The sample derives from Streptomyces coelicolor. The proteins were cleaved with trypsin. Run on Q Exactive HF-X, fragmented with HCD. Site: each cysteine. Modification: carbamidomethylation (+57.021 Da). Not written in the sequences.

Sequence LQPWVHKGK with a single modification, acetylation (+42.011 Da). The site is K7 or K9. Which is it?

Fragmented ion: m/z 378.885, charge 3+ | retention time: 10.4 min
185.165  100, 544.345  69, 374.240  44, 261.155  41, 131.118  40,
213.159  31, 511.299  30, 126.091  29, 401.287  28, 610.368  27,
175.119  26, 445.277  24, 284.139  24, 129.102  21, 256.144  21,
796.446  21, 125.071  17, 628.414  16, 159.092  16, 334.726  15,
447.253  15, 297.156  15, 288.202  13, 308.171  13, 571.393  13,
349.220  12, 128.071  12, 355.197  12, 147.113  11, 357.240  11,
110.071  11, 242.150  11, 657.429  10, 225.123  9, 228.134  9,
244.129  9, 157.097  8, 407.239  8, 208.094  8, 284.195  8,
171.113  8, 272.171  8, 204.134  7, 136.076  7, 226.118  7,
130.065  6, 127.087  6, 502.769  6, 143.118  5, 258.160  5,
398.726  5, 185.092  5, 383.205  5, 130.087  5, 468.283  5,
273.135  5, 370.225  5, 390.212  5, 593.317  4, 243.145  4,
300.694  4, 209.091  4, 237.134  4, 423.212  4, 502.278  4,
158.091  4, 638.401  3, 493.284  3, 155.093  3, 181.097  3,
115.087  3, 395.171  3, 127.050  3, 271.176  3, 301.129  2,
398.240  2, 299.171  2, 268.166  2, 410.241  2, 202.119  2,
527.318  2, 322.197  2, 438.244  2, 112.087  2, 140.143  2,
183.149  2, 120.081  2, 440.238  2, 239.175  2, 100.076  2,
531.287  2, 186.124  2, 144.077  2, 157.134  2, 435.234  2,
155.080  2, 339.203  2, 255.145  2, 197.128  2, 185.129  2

Localized to K7: LQPWVHK(ac)GK. Looking at y1 at 147.113 and y2 at 204.134, the match is with K7, not with K9.

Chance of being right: 99%
Annotated peaks:
110.07  immonium H
126.09  immonium K(ac)-NH3
129.10  y1-H2O
130.09  y1-NH3
143.12  immonium K(ac)
147.11  y1
159.09  immonium W
186.12  y2-H2O
204.13  y2
225.12  b2-NH3
242.15  b2
339.20  b3
374.24  y3
383.21  internal PWV
390.21  y6-NH3++
398.73  y6++
407.24  internal VHK(ac)
423.21  internal WVH
447.25  y7++
493.28  y4-H2O
502.77  y8-NH3++
511.30  y4
593.32  internal WVHK(ac)
610.37  y5
796.45  y6